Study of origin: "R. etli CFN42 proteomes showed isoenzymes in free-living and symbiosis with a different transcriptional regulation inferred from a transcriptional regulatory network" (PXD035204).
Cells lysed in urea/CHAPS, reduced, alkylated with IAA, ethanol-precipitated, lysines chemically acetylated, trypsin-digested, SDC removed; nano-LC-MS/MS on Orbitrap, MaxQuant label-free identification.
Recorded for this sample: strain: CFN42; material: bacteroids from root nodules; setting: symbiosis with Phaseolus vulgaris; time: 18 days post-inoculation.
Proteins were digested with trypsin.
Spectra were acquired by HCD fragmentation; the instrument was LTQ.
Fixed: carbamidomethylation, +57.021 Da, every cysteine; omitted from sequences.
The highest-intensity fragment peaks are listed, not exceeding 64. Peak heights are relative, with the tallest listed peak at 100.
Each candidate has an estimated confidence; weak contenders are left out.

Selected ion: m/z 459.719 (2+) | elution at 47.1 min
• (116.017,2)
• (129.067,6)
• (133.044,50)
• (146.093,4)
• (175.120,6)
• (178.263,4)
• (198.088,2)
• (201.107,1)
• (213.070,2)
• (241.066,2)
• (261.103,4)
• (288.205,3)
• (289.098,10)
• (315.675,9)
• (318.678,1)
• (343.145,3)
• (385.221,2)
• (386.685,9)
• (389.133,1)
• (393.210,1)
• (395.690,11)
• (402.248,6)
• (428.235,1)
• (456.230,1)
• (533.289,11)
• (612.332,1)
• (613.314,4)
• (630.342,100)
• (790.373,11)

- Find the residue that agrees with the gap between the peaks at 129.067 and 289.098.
  The residue mass of cysteine (C) with carbamidomethylation is 160.031, which matches the gap of 160.031.

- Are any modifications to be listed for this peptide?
  No, there is none to report.

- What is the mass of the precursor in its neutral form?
  917.423 Da, obtained as 2 × (m/z − 1.00728).

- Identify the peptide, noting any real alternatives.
  GACPMNIR
Estimated probability: 99%

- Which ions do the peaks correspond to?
  y1 = 175.120; y2 = 288.205; y3 = 402.248; y4 = 533.289; y5 = 630.342; y5 2+ = 315.675; y6 = 790.373; y6 2+ = 395.690; b2 = 129.067; b3 = 289.098; y3-NH3 = 385.221; y5-NH3 = 613.314; a3 = 261.103; internal PMN = 343.145; internal CPM = 389.133; internal PMNI = 456.230; Imm-C(cam) = 133.044

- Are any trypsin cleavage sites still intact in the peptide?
  It has none.

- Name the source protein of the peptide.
  Glutathione S-transferase protein (RHE_CH04014, Q2K328), residues 112 to 119.

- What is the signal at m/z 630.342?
  m/z 630.342 is identified as y5, representing the last 5 residues (PMNIR), charge 1+.